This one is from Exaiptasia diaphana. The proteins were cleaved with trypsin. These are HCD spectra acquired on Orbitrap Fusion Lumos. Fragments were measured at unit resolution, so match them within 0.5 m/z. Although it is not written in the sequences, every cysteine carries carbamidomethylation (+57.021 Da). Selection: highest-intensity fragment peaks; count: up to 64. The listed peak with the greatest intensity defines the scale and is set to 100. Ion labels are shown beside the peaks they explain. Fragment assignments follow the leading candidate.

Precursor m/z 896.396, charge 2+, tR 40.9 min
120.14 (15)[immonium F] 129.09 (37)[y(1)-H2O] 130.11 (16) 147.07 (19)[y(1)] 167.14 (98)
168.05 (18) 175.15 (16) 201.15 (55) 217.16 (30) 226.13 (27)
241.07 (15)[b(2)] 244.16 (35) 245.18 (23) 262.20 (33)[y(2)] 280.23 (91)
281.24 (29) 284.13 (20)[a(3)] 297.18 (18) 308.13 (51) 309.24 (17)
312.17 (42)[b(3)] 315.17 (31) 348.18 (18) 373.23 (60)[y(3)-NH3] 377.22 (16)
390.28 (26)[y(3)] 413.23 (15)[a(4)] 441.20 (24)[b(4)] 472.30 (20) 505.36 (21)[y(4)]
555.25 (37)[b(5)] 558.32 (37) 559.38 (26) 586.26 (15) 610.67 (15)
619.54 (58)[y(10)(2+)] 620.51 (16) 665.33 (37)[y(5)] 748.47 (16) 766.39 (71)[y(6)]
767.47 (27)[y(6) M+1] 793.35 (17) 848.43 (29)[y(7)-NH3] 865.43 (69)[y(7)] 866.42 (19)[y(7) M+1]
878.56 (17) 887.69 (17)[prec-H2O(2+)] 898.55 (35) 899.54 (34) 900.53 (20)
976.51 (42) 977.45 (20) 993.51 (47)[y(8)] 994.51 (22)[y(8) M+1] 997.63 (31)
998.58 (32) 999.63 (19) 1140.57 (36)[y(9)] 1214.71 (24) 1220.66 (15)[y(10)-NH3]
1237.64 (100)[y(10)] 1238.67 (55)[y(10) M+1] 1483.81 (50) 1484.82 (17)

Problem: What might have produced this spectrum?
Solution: (pyro)-QEAENPFQVTCDKDK - 99%

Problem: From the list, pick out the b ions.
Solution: b2, b3, b4 and b5.

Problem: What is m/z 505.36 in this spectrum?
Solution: The signal at m/z 505.36 corresponds to y(4), namely the last 4 residues (DKDK), charge 1+.